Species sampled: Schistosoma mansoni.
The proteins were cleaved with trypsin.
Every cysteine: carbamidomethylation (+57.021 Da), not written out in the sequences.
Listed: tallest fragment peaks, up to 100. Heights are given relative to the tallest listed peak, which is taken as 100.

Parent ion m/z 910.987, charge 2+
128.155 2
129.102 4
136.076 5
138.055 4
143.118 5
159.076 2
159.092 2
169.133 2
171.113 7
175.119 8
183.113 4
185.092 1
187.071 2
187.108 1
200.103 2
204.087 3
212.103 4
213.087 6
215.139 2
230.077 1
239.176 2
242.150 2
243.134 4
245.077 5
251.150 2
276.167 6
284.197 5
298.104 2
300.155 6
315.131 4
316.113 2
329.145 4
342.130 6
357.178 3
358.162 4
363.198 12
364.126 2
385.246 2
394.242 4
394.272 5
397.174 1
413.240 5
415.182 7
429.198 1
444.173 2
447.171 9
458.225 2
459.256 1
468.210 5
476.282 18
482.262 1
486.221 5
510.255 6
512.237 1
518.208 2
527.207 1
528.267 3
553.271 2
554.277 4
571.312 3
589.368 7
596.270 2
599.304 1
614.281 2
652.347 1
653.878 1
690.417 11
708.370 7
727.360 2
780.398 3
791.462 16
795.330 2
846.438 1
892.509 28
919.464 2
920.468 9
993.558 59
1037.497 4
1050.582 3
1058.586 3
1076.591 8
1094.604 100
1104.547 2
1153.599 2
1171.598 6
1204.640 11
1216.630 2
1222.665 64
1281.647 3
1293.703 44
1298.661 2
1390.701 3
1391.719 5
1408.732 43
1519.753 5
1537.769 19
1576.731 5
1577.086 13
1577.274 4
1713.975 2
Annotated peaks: 175.119: y1, 276.167: y2, 363.198: y3, 476.282: y4, 589.368: y5, 690.417: y6, 791.462: y7, 892.509: y8, 993.558: y9, 1094.604: y10, 1222.665: y11, 1293.703: y12, 1408.732: y13, 1537.769: y14, 171.113: b2, 284.197: b3, 413.240: b4, 528.267: b5, 599.304: b6, 727.360: b7, 459.256: y4-NH3, 1076.591: y10-H2O, 1519.753: y14-H2O, 510.255: b5-H2O, 143.118: a2, 385.246: a4, 571.312: a6, 159.076: internal DA-CO, 187.071: internal DA, 200.103: internal AQ, 215.139: internal TI, 243.134: internal IE, 245.077: internal ED, 298.104: internal EDA-H2O, 300.155: internal GIE, 315.131: internal DAQ, 316.113: internal EDA, 358.162: internal IED, 415.182: internal GIED, 429.198: internal IEDA, 444.173: internal EDAQ
First choice: LGIEDAQTTTTTILSTR 0.99
Modified residues: none
Molecular formula: C76H133N21O30
Monoisotopic mass: 1819.9527 Da
Matched intensity: 73%
Bond coverage: 15 of 16
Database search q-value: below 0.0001
Source protein: Laminin subunit alpha-1 (A0A5K4FDV5)
Protein's organism: Schistosoma mansoni
Observed mass: 1819.959 Da
Order taken from the database: L1-G2
Probable second peptide in the scan: HLISQEPNPVGEEFIQEQVYNTR, 3+, precursor 909.78. Ions: 251.150: b2, 553.271: y4, 708.370: b6, 780.398: y6, 919.464: b8, 1037.497: y8